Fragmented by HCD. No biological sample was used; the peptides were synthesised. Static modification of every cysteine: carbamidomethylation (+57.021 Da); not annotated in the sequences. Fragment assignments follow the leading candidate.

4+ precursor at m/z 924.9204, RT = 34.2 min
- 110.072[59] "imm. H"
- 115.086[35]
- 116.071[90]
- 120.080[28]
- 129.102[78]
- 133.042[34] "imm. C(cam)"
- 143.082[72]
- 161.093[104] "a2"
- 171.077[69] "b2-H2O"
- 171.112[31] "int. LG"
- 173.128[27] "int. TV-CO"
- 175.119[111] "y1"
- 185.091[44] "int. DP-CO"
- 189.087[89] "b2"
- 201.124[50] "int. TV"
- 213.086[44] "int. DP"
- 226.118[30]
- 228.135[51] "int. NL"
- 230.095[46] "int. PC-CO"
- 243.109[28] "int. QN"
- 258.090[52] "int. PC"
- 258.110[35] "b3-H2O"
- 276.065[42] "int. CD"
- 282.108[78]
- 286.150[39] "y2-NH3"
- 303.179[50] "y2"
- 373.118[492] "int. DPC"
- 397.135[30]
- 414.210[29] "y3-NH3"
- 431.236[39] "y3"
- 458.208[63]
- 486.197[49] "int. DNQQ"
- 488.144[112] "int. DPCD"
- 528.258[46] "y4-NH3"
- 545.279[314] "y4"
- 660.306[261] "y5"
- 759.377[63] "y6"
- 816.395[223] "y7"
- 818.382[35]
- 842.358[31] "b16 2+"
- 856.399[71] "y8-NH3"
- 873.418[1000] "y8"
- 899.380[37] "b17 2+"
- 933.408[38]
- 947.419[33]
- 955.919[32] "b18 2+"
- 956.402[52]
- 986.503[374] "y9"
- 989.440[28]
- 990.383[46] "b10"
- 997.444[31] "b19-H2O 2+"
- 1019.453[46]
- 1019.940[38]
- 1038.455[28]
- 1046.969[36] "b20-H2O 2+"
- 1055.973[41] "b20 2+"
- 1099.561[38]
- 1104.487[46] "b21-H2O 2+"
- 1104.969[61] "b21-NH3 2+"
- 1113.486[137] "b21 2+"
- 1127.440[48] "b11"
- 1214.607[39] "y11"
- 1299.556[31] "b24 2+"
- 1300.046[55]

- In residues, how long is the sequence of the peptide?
  The peptide has 34 residues.

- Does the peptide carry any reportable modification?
  No modifications to list.

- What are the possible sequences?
  * STSSDNSSSHHGENKQNLTVDPCDILGGVDNQQR (prob. 0.99)

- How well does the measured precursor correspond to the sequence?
  The expected m/z is 924.9189, making the error +1.6 ppm.

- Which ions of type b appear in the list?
  b2, b10, b11, b16, b17, b18, b20, b21 and b24.

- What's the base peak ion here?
  The peak at m/z 873.418 comes from y8, that is, the last 8 residues (GGVDNQQR), charge 1+.